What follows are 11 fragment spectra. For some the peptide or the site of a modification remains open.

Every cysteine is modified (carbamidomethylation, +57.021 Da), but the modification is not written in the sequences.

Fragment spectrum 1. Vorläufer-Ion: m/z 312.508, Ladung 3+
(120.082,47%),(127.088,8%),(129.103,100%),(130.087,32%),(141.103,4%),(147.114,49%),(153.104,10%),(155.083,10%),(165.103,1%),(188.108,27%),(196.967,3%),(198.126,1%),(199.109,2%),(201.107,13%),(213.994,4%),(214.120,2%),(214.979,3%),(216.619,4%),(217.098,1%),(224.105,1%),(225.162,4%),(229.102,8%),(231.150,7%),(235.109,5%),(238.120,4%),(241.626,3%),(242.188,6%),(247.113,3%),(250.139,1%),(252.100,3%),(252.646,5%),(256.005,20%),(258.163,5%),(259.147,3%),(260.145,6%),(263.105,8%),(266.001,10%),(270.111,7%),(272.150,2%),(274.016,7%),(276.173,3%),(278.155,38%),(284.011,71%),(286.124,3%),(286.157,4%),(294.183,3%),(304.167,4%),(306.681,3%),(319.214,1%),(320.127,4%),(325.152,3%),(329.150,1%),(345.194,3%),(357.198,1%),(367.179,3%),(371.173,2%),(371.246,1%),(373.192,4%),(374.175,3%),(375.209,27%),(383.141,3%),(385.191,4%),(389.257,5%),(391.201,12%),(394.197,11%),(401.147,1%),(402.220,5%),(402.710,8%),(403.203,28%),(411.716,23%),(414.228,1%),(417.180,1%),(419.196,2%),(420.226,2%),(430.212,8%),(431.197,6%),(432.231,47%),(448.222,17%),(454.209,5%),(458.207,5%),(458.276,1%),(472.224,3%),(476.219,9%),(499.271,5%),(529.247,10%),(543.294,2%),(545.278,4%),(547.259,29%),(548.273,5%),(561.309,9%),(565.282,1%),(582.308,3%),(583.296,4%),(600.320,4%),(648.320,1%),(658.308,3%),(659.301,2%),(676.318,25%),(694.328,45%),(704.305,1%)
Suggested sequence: LKFDGPMK - secure
PTMs: none
Elemental formula: C43H70N10O11S
Peak identities:
- y1, 147.11
- y2, 278.16
- y3, 375.21
- y3²⁺, 188.11
- y4, 432.23
- y4²⁺, 216.62
- y5, 547.26
- y6, 694.33
- y7²⁺, 411.72
- b2, 242.19
- b3, 389.26
- b4²⁺, 252.65
- b5, 561.31
- y1-H2O, 129.10
- y1-NH3, 130.09
- y2-H2O, 260.15
- y3-H2O, 357.20
- y5-H2O, 529.25
- y6-H2O, 676.32
- y7-H2O²⁺, 402.71
- y7-NH3²⁺, 403.20
- b2-NH3, 225.16
- b3-H2O, 371.25
- b5-H2O, 543.29
- b5-H2O²⁺, 272.15
- int GP-CO, 127.09
- int GP, 155.08
- int PM-CO, 201.11
- int PM, 229.10
- int FD-CO, 235.11
- int FD, 263.11
- int DGP, 270.11
- int KF, 276.17
- int GPM, 286.12
- int FDG, 320.13
- int KFD, 391.20
- int FDGP, 417.18
- int KFDG, 448.22
- imm. F, 120.08

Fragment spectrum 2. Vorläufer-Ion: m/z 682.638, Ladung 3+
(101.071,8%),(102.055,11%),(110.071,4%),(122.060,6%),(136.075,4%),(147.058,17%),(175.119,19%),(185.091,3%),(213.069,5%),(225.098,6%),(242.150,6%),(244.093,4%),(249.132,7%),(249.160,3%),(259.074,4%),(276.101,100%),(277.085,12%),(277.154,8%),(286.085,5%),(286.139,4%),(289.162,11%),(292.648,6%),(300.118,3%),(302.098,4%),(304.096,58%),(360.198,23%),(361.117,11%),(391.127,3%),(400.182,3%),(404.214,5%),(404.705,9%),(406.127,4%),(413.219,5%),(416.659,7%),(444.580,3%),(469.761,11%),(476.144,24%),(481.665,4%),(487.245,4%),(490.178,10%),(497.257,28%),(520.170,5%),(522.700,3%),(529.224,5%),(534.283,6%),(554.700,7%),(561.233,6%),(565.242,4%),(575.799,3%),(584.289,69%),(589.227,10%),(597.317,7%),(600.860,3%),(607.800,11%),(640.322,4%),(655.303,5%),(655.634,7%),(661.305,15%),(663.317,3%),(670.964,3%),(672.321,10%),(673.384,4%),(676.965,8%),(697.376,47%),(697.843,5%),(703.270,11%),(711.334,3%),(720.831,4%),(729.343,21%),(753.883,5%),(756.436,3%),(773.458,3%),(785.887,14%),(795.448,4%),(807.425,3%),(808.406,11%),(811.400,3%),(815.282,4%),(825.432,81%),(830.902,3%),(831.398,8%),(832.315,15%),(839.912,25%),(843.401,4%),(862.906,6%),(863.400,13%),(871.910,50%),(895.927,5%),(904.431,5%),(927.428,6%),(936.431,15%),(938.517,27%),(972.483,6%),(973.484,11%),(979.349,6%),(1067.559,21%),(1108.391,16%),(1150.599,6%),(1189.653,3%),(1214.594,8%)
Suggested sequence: (carb)-MEGDLNEM(ox)EIQLSHANR - secure
PTMs: carbamylation on the N-terminus and oxidation on M8
Elemental formula: C81H132N26O32S2
Peak identities:
- y1, 175.12
- y2, 289.16
- y3, 360.20
- y4, 497.26
- y4²⁺, 249.13
- y5, 584.29
- y5²⁺, 292.65
- y6, 697.38
- y7, 825.43
- y7²⁺, 413.22
- y8, 938.52
- y8²⁺, 469.76
- y9, 1067.56
- y9²⁺, 534.28
- y10, 1214.59
- y10²⁺, 607.80
- y11²⁺, 672.32
- y12²⁺, 729.34
- y13²⁺, 785.89
- y14²⁺, 843.40
- y15²⁺, 871.91
- y16²⁺, 936.43
- b2, 304.10
- b3, 361.12
- b4, 476.14
- b5, 589.23
- b6, 703.27
- b7, 832.32
- b8, 979.35
- b9, 1108.39
- y7-H2O, 807.43
- y7-NH3, 808.41
- y7-H2O²⁺, 404.21
- y7-NH3²⁺, 404.71
- y10-CH4SO, 1150.60
- y10-CH4SO²⁺, 575.80
- y11-CH4SO²⁺, 640.32
- y11-H2O²⁺, 663.32
- y12-NH3²⁺, 720.83
- y13-CH4SO²⁺, 753.88
- y14-CH4SO²⁺, 811.40
- y15-CH4SO²⁺, 839.91
- y15-H2O²⁺, 862.91
- y15-NH3²⁺, 863.40
- y16-CH4SO²⁺, 904.43
- y16-H2O²⁺, 927.43
- b2-H2O, 286.09
- b7-NH3, 815.28
- a1, 147.06
- a2, 276.10
- a5, 561.23
- p-CH4SO³⁺, 661.31
- p-NH3³⁺, 676.97
- int SH, 225.10
- int IQ, 242.15
- int NE, 244.09
- int EM(ox)-H2O, 259.07
- int EM(ox), 277.09
- int GDL, 286.14
- int EGD, 302.10
- int NEM(ox), 391.13
- int GDLN, 400.18
- int EM(ox)E, 406.13
- int NEM(ox)E, 520.17
- imm. Q, 101.07
- imm. E, 102.06
- imm. H, 110.07

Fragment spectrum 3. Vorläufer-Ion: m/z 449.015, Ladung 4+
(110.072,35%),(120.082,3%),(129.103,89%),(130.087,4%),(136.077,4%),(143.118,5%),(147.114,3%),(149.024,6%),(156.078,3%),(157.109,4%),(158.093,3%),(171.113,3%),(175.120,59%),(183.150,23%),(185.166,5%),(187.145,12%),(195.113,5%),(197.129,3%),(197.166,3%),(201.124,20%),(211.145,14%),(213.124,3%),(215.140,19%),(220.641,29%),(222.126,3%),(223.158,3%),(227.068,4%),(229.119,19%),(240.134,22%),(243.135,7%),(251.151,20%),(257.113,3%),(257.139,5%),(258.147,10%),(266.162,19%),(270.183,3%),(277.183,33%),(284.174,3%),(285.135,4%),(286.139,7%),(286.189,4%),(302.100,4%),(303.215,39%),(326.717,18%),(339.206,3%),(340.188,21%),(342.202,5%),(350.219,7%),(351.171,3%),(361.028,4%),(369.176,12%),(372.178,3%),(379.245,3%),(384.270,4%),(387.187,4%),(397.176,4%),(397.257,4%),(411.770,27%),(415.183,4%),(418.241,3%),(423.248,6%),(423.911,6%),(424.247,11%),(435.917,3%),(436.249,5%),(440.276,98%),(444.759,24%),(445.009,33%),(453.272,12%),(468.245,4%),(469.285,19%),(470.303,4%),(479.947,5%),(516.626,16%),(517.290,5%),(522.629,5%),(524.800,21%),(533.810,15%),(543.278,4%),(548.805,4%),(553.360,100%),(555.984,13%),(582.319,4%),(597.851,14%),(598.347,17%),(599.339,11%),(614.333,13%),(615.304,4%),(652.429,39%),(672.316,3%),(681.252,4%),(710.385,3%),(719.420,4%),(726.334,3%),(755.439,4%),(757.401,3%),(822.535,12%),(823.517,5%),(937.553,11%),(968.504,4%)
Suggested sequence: KVELEKEDGLVLHKR - secure
PTMs: none
Elemental formula: C79H137N23O24
Peak identities:
- y1, 175.12
- y2, 303.22
- y3, 440.28
- y3²⁺, 220.64
- y4, 553.36
- y4²⁺, 277.18
- y5, 652.43
- y5²⁺, 326.72
- y7, 822.54
- y7²⁺, 411.77
- y8, 937.55
- y8²⁺, 469.29
- y9²⁺, 533.81
- y10²⁺, 597.85
- y13³⁺, 522.63
- b4, 470.30
- b5, 599.34
- y1-H2O, 157.11
- y1-NH3, 158.09
- y2-NH3, 286.19
- y3-NH3, 423.25
- y9-H2O²⁺, 524.80
- b2-NH3, 211.15
- b3-H2O, 339.21
- b3-NH3, 340.19
- b4-NH3, 453.27
- b5-NH3, 582.32
- p-NH3⁴⁺, 444.76
- p³⁺, 598.35
- int GL-CO, 143.12
- int GL, 171.11
- int VE-CO, 201.12
- int EL-CO, 215.14
- int LH-CO, 223.16
- int VE, 229.12
- int EK-H2O, 240.13
- int EL, 243.14
- int LH, 251.15
- int EK, 258.15
- int HK, 266.16
- int GLV, 270.18
- int DGL, 286.14
- int EDG, 302.10
- int VEL, 342.20
- int VLH, 350.22
- int EKE-H2O, 369.18
- int ELE, 372.18
- int LHK, 379.25
- int EKE, 387.19
- int EDGL, 415.18
- imm. H, 110.07
- p-NH3⁴⁺ M+1, 445.01

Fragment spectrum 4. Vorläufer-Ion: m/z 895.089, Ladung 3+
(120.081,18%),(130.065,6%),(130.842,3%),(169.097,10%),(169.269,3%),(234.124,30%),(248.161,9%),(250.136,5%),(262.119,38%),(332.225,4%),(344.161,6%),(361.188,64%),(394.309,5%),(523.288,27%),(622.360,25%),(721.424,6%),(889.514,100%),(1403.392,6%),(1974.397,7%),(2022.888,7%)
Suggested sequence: NFVVDYYETSSLCSQ(deam)PAVVFQTK - favoured / NFVVDYYETSSLCSQPAVVFQTK selected as M+1 - outside chance
A deamidated peptide is hard to tell from a heavier isotope of the unmodified one.
Peak identities for the leading candidate:
- y2, 248.16
- y4, 523.29
- y5, 622.36
- y6, 721.42
- y8, 889.51
- b2, 262.12
- b3, 361.19
- b3-NH3, 344.16
- a2, 234.12
- int PA, 169.10
- imm. F, 120.08

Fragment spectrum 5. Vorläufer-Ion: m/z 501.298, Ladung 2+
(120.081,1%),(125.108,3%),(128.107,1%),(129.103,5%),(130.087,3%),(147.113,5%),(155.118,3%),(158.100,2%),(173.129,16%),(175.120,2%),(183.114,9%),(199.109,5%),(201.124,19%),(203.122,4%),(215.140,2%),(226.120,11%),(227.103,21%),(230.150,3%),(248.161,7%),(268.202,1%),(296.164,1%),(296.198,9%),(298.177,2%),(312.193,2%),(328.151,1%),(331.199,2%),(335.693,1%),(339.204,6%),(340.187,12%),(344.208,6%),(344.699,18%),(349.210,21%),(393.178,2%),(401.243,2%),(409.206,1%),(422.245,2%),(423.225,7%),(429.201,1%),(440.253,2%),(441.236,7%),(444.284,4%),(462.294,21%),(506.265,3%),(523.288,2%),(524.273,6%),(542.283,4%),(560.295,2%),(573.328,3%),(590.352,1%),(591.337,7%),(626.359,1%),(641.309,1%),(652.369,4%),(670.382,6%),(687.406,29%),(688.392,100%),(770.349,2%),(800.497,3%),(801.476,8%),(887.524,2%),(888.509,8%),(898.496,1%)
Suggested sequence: LSIPQ(deam)ITTK - secure
PTMs: deamidation on Q5
Elemental formula: C45H80N10O15
Peak identities:
- y1, 147.11
- y2, 248.16
- y3, 349.21
- y4, 462.29
- y5, 591.34
- y6, 688.39
- y6²⁺, 344.70
- y7, 801.48
- y7²⁺, 401.24
- y8, 888.51
- b2, 201.12
- y1-H2O, 129.10
- y1-NH3, 130.09
- y2-H2O, 230.15
- y3-H2O, 331.20
- y4-H2O, 444.28
- y5-H2O, 573.33
- y6-H2O, 670.38
- y6-H2O²⁺, 335.69
- b2-H2O, 183.11
- b3-H2O, 296.20
- a2, 173.13
- int PQ(deam)-CO, 199.11
- int IT, 215.14
- int PQ(deam), 227.10
- int SIP, 298.18
- int IPQ(deam), 340.19
- int PQ(deam)IT, 441.24
- int PQ(deam)ITT, 542.28

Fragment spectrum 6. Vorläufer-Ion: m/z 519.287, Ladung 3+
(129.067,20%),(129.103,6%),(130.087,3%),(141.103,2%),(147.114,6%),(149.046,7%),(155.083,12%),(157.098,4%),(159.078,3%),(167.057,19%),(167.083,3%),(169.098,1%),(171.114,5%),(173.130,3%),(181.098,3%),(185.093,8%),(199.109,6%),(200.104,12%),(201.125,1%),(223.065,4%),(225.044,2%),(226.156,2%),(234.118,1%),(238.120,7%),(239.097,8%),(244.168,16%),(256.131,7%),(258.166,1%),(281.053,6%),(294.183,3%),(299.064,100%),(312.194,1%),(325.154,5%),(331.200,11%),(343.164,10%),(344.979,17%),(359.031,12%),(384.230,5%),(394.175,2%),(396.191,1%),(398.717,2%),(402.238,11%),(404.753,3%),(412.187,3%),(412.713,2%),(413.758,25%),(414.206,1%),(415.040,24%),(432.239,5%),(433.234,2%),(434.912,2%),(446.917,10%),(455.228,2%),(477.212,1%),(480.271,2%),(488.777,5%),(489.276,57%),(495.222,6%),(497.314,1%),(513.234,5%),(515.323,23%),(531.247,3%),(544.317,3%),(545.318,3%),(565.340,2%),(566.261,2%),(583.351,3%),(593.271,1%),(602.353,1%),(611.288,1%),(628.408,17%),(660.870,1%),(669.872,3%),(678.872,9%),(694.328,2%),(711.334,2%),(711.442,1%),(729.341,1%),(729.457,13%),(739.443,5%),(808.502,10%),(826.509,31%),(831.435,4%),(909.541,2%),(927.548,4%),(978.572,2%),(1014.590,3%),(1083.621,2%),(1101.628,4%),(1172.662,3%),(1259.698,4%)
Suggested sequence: GAAPSASSTPTIIASPK - secure
PTMs: none
Elemental formula: C67H114N18O24
Peak identities:
- y1, 147.11
- y2, 244.17
- y3, 331.20
- y4, 402.24
- y5, 515.32
- y5²⁺, 258.17
- y6, 628.41
- y7, 729.46
- y8, 826.51
- y8²⁺, 413.76
- y10, 1014.59
- y11, 1101.63
- y12, 1172.66
- y13, 1259.70
- y14²⁺, 678.87
- b2, 129.07
- b3, 200.10
- b6, 455.23
- y1-H2O, 129.10
- y1-NH3, 130.09
- y2-H2O, 226.16
- y3-H2O²⁺, 157.10
- y4-H2O, 384.23
- y5-H2O, 497.31
- y7-H2O, 711.44
- y8-H2O, 808.50
- y8-H2O²⁺, 404.75
- y9-H2O, 909.54
- y11-H2O, 1083.62
- y14-H2O²⁺, 669.87
- b8-H2O, 611.29
- int APS-H2O, 238.12
- int APS, 256.13
- int PTI-H2O, 294.18
- int PTI, 312.19
- int PSAS, 343.16
- int PSASST, 531.25
- int PTIIAS, 583.35

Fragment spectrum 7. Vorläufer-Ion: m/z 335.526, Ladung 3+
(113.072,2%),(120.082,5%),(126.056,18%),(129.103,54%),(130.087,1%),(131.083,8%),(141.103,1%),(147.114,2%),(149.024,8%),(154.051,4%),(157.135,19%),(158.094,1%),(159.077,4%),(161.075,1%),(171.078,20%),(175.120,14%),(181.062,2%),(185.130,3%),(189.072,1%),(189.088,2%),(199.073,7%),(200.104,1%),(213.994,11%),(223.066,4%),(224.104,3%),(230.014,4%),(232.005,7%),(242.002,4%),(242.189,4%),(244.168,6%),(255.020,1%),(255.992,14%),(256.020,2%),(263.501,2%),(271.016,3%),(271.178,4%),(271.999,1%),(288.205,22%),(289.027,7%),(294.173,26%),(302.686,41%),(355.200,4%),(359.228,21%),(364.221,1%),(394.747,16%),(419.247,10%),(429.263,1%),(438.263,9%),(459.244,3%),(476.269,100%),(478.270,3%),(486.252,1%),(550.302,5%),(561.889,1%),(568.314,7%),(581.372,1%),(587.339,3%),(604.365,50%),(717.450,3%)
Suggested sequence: ESAIKGMIR - secure
PTMs: none
Elemental formula: C42H77N13O13S
Peak identities:
- y1, 175.12
- y2, 288.21
- y3, 419.25
- y4, 476.27
- y5, 604.37
- y5²⁺, 302.69
- y6, 717.45
- y6²⁺, 359.23
- y7²⁺, 394.75
- y7³⁺, 263.50
- y8²⁺, 438.26
- y1-NH3, 158.09
- y2-NH3, 271.18
- y4-NH3, 459.24
- y5-NH3, 587.34
- y5-NH3²⁺, 294.17
- y8-H2O²⁺, 429.26
- b2-H2O, 199.07
- b6-H2O, 568.31
- a2, 189.09
- int SA-CO, 131.08
- int AI-CO, 157.14
- int SA, 159.08
- int GM-CO, 161.08
- int AI, 185.13
- int GM, 189.07
- int IK, 242.19

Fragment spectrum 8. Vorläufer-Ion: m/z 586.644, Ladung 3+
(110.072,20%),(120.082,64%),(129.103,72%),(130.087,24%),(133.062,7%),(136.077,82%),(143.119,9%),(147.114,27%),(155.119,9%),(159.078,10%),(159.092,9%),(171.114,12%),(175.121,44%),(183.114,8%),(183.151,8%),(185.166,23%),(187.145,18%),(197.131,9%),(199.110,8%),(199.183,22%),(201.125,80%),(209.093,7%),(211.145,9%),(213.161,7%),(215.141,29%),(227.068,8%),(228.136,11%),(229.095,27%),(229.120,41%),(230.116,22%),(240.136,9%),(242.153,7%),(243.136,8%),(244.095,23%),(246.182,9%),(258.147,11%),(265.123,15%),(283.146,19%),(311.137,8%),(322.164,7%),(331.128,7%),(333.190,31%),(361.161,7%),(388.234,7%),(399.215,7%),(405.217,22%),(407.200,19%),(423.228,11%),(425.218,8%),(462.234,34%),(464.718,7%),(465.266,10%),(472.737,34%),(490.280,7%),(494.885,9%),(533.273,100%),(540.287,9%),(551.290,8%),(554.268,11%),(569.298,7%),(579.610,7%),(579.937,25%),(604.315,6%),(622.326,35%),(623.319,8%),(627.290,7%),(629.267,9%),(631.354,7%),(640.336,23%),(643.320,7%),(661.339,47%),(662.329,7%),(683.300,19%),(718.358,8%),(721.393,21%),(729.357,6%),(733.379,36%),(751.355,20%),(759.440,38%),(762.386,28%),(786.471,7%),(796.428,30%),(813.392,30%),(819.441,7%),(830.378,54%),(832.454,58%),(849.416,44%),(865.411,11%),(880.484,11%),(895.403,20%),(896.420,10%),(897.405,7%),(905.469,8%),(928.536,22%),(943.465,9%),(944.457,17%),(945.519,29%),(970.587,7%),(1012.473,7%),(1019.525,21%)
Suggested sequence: EPLTQAVGLSTQAEGTR - secure
PTMs: none
Elemental formula: C73H124N22O28
Peak identities:
- y1, 175.12
- y3, 333.19
- y4, 462.23
- y5, 533.27
- y6, 661.34
- y7, 762.39
- y8, 849.42
- y10, 1019.53
- b5, 569.30
- b6, 640.34
- b8, 796.43
- y6-H2O, 643.32
- y6-H2O²⁺, 322.16
- b2-H2O, 209.09
- b4-H2O, 423.23
- b5-H2O, 551.29
- b6-H2O, 622.33
- b7-H2O, 721.39
- a2, 199.11
- int AVG, 228.14
- int GLS-H2O, 240.14
- int GLS, 258.15

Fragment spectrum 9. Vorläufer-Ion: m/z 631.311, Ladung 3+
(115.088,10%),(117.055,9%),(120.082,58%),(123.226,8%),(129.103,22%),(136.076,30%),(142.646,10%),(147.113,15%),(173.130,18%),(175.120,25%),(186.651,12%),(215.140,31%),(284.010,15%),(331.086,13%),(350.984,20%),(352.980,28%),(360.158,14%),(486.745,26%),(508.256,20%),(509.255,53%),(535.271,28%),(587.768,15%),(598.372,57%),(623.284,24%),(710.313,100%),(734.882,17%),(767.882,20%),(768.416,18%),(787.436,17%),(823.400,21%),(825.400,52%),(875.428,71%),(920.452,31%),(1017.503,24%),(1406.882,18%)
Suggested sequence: LEDFRVDPPISDEFGR - secure
PTMs: none
Elemental formula: C84H126N22O28
Peak identities:
- y1, 175.12
- y4, 508.26
- y5, 623.28
- y6, 710.31
- y7, 823.40
- y8, 920.45
- y9, 1017.50
- y9²⁺, 509.26
- y13²⁺, 767.88
- y14²⁺, 825.40
- b7, 875.43
- b8²⁺, 486.75
- b9²⁺, 535.27
- a2, 215.14
- imm. F, 120.08

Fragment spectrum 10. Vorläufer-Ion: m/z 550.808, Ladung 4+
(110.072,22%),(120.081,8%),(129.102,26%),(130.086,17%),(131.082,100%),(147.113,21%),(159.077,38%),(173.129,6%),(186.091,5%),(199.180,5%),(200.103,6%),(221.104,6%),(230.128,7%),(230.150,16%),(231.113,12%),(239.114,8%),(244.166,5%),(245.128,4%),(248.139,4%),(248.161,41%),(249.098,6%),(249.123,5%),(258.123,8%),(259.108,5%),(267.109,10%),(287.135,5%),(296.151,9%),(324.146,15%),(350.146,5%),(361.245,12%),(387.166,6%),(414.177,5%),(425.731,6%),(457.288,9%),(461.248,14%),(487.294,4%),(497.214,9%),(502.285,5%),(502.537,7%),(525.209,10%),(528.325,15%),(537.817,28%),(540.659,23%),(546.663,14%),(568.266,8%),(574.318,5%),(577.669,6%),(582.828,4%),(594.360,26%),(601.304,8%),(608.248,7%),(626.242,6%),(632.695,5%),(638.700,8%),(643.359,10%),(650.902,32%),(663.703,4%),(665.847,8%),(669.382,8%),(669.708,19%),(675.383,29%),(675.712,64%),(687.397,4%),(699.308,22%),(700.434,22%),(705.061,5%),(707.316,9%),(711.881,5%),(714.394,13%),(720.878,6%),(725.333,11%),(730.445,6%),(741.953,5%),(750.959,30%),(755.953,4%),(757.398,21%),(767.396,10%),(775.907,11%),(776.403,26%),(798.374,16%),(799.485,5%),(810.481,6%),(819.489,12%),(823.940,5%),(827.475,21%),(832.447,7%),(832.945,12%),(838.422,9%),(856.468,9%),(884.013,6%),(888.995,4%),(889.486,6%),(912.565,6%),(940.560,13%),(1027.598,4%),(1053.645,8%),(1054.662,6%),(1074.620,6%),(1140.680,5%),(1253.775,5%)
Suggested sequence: SAQFEHTVLITSRGAQILTK - secure
PTMs: none
Elemental formula: C97H162N28O30
Peak identities:
- y1, 147.11
- y2, 248.16
- y3, 361.25
- y7, 730.45
- y9²⁺, 487.29
- y10, 1074.62
- y10²⁺, 537.82
- y11²⁺, 594.36
- y12²⁺, 650.90
- y13²⁺, 700.43
- y14²⁺, 750.96
- y15²⁺, 819.49
- y15³⁺, 546.66
- y16²⁺, 884.01
- y17³⁺, 638.70
- y19³⁺, 705.06
- b2, 159.08
- b3, 287.14
- y1-H2O, 129.10
- y1-NH3, 130.09
- y2-H2O, 230.15
- y14-H2O²⁺, 741.95
- y15-H2O²⁺, 810.48
- a2, 131.08
- int FEH, 414.18
- imm. H, 110.07
- imm. F, 120.08

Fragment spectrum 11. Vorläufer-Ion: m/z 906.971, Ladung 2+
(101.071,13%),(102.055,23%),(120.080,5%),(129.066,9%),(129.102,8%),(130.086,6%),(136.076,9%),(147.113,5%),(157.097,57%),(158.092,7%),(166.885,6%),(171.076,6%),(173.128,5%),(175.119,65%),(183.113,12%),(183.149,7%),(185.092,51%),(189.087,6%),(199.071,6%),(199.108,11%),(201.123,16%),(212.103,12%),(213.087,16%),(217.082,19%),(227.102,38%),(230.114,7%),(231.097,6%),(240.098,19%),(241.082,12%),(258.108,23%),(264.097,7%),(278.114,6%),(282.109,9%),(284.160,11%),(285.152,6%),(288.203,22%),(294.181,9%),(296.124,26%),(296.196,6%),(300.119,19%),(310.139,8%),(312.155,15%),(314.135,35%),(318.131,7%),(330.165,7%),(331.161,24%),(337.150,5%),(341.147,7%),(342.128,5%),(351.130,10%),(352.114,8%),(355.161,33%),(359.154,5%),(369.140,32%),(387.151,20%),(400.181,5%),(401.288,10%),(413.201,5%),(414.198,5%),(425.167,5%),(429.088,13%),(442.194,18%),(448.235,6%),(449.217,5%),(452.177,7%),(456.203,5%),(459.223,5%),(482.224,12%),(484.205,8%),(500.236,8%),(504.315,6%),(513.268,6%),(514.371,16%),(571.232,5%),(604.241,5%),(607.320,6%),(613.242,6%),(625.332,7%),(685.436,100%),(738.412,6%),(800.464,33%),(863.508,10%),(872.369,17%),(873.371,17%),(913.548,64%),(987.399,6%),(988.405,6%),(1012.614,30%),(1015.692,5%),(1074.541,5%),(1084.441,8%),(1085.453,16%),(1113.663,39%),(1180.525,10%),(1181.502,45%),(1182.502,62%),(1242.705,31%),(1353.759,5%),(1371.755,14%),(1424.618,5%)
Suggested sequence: SPEQQ(deam)ETVLDGNLIIR - secure
PTMs: deamidation on Q5
Elemental formula: C77H129N21O29
Peak identities:
- y1, 175.12
- y2, 288.20
- y3, 401.29
- y4, 514.37
- y6, 685.44
- y7, 800.46
- y8, 913.55
- y9, 1012.61
- y10, 1113.66
- y11, 1242.71
- y12, 1371.76
- b2, 185.09
- b3, 314.14
- b4, 442.19
- b5, 571.23
- y1-NH3, 158.09
- b3-H2O, 296.12
- b4-NH3, 425.17
- a2, 157.10
- a4, 414.20
- int TV-CO, 173.13
- int TV-H2O, 183.11
- int PE-CO, 199.11
- int TV, 201.12
- int ET-H2O, 213.09
- int PE, 227.10
- int EQ-CO, 230.11
- int ET, 231.10
- int EQ-H2O, 240.10
- int EQ, 258.11
- int ETV-H2O, 312.16
- int ETV, 330.17
- int PEQ-H2O, 337.15
- int PEQ, 355.16
- int EQQ(deam)-H2O, 369.14
- int EQQ(deam), 387.15
- int LDGN, 400.18
- int PEQQ(deam), 484.21
- int PEQQ(deam)E, 613.24
- imm. Q, 101.07
- imm. E, 102.06

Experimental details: Source organism: Homo sapiens. The protease used was trypsin. Method used for fragmentation: HCD.